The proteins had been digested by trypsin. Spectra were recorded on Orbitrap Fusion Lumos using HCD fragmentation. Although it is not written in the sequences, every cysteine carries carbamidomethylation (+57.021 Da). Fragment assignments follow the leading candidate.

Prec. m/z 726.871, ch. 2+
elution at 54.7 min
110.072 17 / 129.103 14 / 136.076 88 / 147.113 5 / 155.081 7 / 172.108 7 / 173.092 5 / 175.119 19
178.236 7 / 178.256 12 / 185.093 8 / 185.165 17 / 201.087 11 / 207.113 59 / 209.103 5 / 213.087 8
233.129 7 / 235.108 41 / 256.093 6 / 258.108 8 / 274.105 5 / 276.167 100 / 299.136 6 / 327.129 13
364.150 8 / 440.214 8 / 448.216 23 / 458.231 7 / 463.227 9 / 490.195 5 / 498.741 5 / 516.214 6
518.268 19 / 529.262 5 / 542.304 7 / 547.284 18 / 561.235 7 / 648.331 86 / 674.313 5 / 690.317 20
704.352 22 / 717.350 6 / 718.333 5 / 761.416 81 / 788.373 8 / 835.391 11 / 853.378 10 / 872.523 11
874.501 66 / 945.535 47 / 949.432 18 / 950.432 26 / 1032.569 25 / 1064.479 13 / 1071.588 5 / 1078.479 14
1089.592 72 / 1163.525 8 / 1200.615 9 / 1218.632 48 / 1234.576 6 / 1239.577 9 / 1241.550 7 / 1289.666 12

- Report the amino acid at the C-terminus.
  It is arginine (R).

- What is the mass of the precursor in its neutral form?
  1451.727 Da, the result of (m/z minus 1.00728) times 2.

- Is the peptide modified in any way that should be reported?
  No, none to report.

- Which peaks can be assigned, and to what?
  136.076 is immonium Y, 173.092 is internal AE-CO, 175.119 is y(1), 201.087 is internal AE, 207.113 is a(2), 235.108 is b(2), 256.093 is internal EGS-H2O, 258.108 is internal AEG, 274.105 is internal EGS, 276.167 is y(2), 364.150 is b(3), 448.216 is y(4), 490.195 is b(5)-H2O, 547.284 is y(5), 561.235 is b(6)-H2O, 648.331 is y(6), 674.313 is b(7)-H2O, 761.416 is y(7), 874.501 is y(8), 945.535 is y(9), 1032.569 is y(10), 1071.588 is y(11)-H2O, 1089.592 is y(11), 1200.615 is y(12)-H2O, 1218.632 is y(12), 1289.666 is y(13)

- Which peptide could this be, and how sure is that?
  {"YAEGSALITVGDTR": 0.99}
Likely interfering peptide: DPYENMGAQLCR, charge 2, m/z 727.31; its peaks: 213.087 is b(2), 704.352 is y(6), 835.391 is y(7), 949.432 is y(8), 1078.479 is y(9)